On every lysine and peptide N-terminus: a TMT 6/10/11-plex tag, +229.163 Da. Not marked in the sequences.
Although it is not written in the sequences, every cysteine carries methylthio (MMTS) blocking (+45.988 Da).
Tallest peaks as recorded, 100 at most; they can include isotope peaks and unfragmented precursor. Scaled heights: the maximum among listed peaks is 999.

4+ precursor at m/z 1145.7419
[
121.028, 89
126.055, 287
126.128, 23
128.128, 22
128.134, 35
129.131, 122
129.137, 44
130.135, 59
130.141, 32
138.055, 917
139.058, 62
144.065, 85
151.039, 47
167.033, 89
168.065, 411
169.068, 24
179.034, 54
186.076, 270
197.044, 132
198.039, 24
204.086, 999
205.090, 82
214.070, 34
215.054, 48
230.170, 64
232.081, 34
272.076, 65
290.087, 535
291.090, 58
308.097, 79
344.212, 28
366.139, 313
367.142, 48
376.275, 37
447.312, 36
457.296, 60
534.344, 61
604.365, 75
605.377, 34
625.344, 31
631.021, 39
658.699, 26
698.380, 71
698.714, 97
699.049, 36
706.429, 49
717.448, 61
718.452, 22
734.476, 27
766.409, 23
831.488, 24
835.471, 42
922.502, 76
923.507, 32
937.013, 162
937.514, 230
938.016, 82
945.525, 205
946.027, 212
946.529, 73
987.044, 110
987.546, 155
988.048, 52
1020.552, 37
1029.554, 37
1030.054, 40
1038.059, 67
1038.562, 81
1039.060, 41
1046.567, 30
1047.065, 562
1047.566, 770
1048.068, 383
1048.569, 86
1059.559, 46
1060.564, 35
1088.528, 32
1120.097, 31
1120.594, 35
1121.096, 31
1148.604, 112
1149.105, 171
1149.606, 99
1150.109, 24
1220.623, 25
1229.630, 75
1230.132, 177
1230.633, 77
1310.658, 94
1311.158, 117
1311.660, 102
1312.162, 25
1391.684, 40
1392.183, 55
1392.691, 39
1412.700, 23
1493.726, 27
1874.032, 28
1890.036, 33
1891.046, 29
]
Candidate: NLFLN(HexNAc4Hex5Fuc1NeuGc3)HSETASAK
Estimated probability: 0.90
Molecular formula: C179[13C]8H301N27[15N]2O101 | Precursor mass error: -2.9 ppm | Organism: Mus musculus | Observed mass: 4578.938 Da
What each peak is: 204.086 [oxonium HexNAc], 138.055 [oxonium HexNAc fragment], 1047.566 [Y1²⁺ isotope], 1047.065 [Y1²⁺], 290.087 [oxonium NeuGc-H2O], 168.065 [oxonium HexNAc-2H2O], 1048.068 [Y1²⁺ 2nd isotope], 366.139 [oxonium HexHexNAc], 186.076 [oxonium HexNAc-H2O], 946.027 [Y0²⁺ isotope], 945.525 [Y0²⁺], 1230.132 [Y3²⁺ isotope], 1149.105 [Y2²⁺ isotope], 129.131 [tag reporter], 1311.158 [Y4²⁺ isotope], 1148.604 [Y2²⁺], 1311.660 [Y4²⁺ 2nd isotope], 1149.606 [Y2²⁺ 2nd isotope], 698.714 [Y1³⁺ isotope], 1310.658 [Y4²⁺], 1048.569 [Y1²⁺ 3rd isotope], 144.065 [oxonium HexNAc fragment], 205.090 [oxonium HexNAc isotope], 308.097 [oxonium NeuGc], 1230.633 [Y3²⁺ 2nd isotope], 922.502 [y7], 604.365 [b3], 1229.630 [Y3²⁺], 946.529 [Y0²⁺ 2nd isotope], 698.380 [Y1³⁺], 230.170 [whole tag], 139.058 [oxonium HexNAc fragment isotope], 534.344 [y3], 717.448 [b4], 457.296 [b2], 130.135 [tag reporter], 291.090 [oxonium NeuGc-H2O isotope], 1392.183 [Y5²⁺ isotope], 706.429 [y5], 367.142 [oxonium HexHexNAc isotope], 1059.559 [y8], 129.137 [tag reporter], 835.471 [y6], 1391.684 [Y5²⁺], 1392.691 [Y5²⁺ 2nd isotope], 376.275 [y1], 447.312 [y2], 699.049 [Y1³⁺ 2nd isotope], 1060.564 [y8 isotope], 1120.594 [Y1+Fuc²⁺ isotope], 128.134 [tag reporter], 605.377 [y4], 1890.036 [Y0], 923.507 [y7 isotope], 130.141 [tag reporter], 1120.097 [Y1+Fuc²⁺], 1121.096 [Y1+Fuc²⁺ 2nd isotope], 1891.046 [Y0 isotope], 344.212 [b1], 1312.162 [Y4²⁺ 3rd isotope], 831.488 [b5], 1150.109 [Y2²⁺ 3rd isotope], 169.068 [oxonium HexNAc-2H2O isotope], 126.128 [tag reporter], 128.128 [tag reporter], 718.452 [b4 isotope]

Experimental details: Origin (species): Mus musculus. Sample conditions: strain: C57BL/6J; material: quadriceps muscle; extract: TiO2 phosphopeptide enrichment (acetyl-lysine flow-through); sex: female; mixed groups: young, aged, aged + Corylin, pooled reference. Proteins were subjected to digestion with trypsin. MS used: Orbitrap Fusion Lumos.